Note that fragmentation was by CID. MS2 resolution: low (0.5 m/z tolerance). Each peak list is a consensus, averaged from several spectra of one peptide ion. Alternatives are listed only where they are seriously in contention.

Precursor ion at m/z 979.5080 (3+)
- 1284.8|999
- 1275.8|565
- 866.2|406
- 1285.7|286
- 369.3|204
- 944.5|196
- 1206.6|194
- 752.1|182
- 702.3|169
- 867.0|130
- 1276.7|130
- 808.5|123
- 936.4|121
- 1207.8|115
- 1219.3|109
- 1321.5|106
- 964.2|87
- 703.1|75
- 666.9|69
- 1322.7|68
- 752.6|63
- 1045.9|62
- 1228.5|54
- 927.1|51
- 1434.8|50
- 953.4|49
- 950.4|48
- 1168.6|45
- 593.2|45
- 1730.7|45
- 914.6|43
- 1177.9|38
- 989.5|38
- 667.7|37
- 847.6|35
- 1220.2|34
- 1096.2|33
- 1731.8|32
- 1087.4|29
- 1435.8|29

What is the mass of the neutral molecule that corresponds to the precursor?
2935.502 Da, where the mass equals 3 times (m/z − 1.00728).

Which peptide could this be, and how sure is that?
1) Q(pyro)AFHSAHVQPVFAVLDPVYTYTLPPR (confidence 99%)

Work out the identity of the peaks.
369.3 [y3 +PPR] | 847.6 [y7] | 1206.6 [y10 +PVY] | 1321.5 [y11 +D] | 1434.8 [y12 +L] | 989.5 [b9] | 593.2 [b11++ +PV] | 666.9 [b12++ +F] | 702.3 [b13++ +A] | 752.1 [b14++ +V] | 808.5 [b15++ +L] | 1730.7 [b16 +D] | 866.2 [b16++] | 914.6 [b17++ +P] | 964.2 [b18++ +V] | 1045.9 [b19++ +Y] | 1096.2 [b20++ +T] | 1177.9 [b21++ +Y] | 1228.5 [b22++ +T] | 1284.8 [b23++ +L] | 1219.3 [b22-H2O++] | 1275.8 [b23-H2O++] | 1322.7 [y11 isotope] | 1435.8 [y12 isotope] | 1731.8 [b16 isotope]

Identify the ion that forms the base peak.
m/z 1284.8, ion b23++, the first 23 residues (QAFHSAHVQPVFAVLDPVYTYTL), charge 2+.

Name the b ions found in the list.
b9, b11, b12, b13, b14, b15, b16, b17, b18, b19, b20, b21, b22 and b23.